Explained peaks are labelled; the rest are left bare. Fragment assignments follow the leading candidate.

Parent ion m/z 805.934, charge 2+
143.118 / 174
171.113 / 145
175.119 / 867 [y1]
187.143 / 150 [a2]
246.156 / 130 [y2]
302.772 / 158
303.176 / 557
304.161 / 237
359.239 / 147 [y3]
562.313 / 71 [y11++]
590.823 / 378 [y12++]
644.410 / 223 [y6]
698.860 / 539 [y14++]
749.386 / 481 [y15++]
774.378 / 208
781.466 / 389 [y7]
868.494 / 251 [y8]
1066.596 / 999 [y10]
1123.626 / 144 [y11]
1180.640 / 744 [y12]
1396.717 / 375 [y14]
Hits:
* ITSEGGPTSHTAILAR (prob. 0.99)
Modifications: none; Calculated monoisotopic mass: 1609.8424 Da; Explained intensity: 80%; Backbone bonds with an ion: 11 of 15; Measured neutral mass: 1609.853 Da; Order not shown by the fragments: S3-E4, P7-T8, T11-I13

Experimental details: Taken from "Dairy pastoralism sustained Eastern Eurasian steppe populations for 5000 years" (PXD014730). The sample: organism: Homo sapiens (ancient); material: dental calculus; extract: demineralized, SP3 protein extraction. Proteins were subjected to digestion with trypsin. Instrument: Q Exactive.